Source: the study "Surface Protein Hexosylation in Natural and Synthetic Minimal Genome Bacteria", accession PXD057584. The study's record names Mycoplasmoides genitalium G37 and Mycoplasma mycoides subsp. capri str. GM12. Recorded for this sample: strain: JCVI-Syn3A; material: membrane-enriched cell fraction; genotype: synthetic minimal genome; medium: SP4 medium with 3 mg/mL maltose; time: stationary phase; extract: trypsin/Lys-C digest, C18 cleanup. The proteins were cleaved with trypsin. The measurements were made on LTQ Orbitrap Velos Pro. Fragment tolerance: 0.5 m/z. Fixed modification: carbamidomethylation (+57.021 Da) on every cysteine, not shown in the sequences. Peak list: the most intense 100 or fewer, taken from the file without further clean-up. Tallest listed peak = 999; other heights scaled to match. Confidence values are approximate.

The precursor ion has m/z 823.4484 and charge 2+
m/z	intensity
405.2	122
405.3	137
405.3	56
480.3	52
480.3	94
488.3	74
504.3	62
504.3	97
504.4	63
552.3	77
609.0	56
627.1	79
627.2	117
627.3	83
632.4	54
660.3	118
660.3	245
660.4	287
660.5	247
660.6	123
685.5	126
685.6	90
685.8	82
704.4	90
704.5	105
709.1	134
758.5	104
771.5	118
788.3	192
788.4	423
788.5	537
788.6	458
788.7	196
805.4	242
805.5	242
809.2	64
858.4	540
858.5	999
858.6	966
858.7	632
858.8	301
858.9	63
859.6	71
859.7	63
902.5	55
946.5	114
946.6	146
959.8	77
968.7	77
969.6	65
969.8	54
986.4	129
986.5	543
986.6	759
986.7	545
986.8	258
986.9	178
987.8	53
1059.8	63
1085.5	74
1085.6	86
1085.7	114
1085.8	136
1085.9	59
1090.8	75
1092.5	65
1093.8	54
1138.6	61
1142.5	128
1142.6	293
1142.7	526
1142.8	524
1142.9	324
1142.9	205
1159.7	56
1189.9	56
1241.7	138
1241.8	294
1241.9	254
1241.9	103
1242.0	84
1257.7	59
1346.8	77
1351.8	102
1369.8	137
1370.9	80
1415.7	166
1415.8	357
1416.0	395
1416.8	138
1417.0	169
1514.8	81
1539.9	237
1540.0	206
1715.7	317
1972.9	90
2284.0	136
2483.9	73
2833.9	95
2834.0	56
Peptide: LYQVGVQPDGTVITR
Confidence in the match: 0.90
Modifications: none
Formula: C73H120N20O23
Share of listed intensity explained: 24%
Bonds covered: 8 of 14
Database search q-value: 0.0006
Protein match: Translation initiation factor IF-3 (infC, Q6MU22)
Observed mass: 1644.882 Da
Order taken from the database: L1-Y2, P8-T11, I13-R15
Peaks accounted for: 858.5 y8 | 986.6 y9 | 788.5 b7 | 1142.7 y11 | 1241.8 y12 | 660.4 b6 | 1369.8 y13 | 405.3 b3 | 1085.8 y10 | 685.5 y13^2+ | 771.5 b7-NH3 | 1351.8 y13-H2O | 504.3 b4 | 1514.8 y14-H2O | 968.7 y9-H2O | 488.3 y4 | 1257.7 b12 | 632.4 a6